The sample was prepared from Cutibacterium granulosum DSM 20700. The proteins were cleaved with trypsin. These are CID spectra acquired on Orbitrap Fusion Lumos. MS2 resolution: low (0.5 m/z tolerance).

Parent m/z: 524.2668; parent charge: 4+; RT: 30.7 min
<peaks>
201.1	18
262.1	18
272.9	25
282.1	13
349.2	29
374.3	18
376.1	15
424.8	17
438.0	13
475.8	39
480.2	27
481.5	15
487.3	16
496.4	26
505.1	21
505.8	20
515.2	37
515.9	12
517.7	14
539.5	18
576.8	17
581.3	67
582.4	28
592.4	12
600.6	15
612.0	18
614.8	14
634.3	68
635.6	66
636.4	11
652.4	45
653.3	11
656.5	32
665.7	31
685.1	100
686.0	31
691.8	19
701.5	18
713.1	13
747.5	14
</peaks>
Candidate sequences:
#1 RLASHTSAMTTATLATMSSR 0.90
Calculated mass: 2093.0358 Da; Error: +1.1 ppm; Matched intensity: 29%; Cleavages seen: 7 of 19; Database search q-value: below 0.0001; Source protein: PucR family transcriptional regulator (H641_00834, U1F348); Species: Cutibacterium granulosum; Neutral mass: 2093.038 Da; Residues whose order the peaks leave open: R1-A12, S19-R20
Fragment ions: 262.1 is y2; 349.2 is y3; 480.2 is y4; 581.3 is y5; 652.4 is y6; 614.8 is b12^2; 665.7 is b13^2; 656.5 is b13-18^2; 582.4 is y5 M+1; 653.3 is y6 M+1